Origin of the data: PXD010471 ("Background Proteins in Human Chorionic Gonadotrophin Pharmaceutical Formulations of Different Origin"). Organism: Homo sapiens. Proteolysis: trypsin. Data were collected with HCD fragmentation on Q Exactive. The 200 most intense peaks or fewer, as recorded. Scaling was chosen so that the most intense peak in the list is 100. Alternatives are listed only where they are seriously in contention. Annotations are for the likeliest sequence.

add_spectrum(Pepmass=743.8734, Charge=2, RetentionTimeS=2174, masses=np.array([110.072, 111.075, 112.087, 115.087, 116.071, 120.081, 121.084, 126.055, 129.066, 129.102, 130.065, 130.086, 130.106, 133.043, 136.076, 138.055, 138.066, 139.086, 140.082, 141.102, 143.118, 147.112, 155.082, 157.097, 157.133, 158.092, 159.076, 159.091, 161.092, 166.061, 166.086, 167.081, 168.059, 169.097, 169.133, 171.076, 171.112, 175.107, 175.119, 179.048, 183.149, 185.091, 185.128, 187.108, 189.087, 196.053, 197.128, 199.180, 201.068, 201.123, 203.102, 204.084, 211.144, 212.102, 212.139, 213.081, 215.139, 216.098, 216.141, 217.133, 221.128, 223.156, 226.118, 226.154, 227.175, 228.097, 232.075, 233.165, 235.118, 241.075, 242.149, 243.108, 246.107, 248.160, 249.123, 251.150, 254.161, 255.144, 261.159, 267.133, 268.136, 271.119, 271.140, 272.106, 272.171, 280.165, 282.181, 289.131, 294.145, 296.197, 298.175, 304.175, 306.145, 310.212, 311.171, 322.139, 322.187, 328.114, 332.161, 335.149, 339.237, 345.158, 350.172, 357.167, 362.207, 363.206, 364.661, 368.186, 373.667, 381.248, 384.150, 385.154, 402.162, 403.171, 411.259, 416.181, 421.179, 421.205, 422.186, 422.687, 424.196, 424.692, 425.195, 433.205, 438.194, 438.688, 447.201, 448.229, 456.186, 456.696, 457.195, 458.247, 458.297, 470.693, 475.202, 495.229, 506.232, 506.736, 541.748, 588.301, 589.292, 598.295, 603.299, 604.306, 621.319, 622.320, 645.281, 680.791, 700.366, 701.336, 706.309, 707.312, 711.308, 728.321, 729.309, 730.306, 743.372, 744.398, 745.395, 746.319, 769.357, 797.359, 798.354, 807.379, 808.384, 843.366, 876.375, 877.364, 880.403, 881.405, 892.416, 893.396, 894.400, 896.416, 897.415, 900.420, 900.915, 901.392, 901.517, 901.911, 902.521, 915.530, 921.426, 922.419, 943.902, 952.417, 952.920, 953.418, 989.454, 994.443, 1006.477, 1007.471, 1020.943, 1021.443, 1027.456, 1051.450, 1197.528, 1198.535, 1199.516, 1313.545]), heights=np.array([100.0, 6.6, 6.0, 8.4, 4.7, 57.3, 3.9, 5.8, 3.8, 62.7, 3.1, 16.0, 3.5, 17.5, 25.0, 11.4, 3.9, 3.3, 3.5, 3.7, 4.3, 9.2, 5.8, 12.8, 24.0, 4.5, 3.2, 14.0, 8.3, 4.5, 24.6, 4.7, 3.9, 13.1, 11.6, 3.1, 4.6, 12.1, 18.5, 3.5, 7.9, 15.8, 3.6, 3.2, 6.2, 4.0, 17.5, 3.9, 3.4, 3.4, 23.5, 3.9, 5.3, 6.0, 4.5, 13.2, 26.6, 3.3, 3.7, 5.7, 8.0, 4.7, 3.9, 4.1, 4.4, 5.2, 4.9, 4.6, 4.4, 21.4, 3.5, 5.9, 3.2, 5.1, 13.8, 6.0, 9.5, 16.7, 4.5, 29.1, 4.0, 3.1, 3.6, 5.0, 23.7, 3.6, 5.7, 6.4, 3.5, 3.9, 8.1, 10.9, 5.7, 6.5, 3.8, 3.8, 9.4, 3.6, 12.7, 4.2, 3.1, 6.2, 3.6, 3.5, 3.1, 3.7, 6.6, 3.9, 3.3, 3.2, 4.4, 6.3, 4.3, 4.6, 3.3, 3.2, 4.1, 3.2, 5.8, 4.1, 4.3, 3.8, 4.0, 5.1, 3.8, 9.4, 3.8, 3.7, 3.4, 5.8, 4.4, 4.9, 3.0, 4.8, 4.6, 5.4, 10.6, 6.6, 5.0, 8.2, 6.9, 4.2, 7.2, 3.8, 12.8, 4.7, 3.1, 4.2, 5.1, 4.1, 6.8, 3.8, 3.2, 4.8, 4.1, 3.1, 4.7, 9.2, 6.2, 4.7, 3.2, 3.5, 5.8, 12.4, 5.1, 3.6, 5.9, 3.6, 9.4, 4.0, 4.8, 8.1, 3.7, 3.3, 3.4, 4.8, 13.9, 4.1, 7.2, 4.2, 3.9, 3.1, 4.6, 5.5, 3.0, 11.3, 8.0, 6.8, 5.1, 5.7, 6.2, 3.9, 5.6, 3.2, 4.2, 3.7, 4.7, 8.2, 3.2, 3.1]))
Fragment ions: 120.081 -> Imm-F, 267.133 -> y2+, 166.086 -> y1+, 133.043 -> a1+, 249.123 -> y2-H2O+, 438.688 -> b7-NH3++, 893.396 -> b7+, 364.661 -> b6-H2O++, 289.131 -> b2+, 1006.477 -> b8+, 876.375 -> b7-NH3+, 495.229 -> b8-NH3++, 989.454 -> b8-NH3+, 272.106 -> b2-NH3+, 728.321 -> b6-H2O+, 746.319 -> b6+, 403.171 -> b3+, 729.309 -> b6-NH3+, 268.136 -> y2+ iso1, 1007.471 -> b8+ iso1, 121.084 -> Imm-F iso1, 368.186 -> y3+, 447.201 -> b7++, 438.194 -> b7-H2O++, 894.400 -> b7+ iso1, 350.172 -> y3-H2O+, 373.667 -> b6++, 645.281 -> b5+, 271.119 -> b2-H2O+, 730.306 -> b6-NH3+ iso1
Candidates:
- C[+57.0215]KNQNTFLLTTF: confident
PTMs: carbamidomethylation on C1; Calculated mass: 1485.7286 Da; Precursor error: +2.5 ppm; Bonds covered: 9 of 11; Protein match: Non-secretory ribonuclease (RNASE2, P10153); Location: 64-75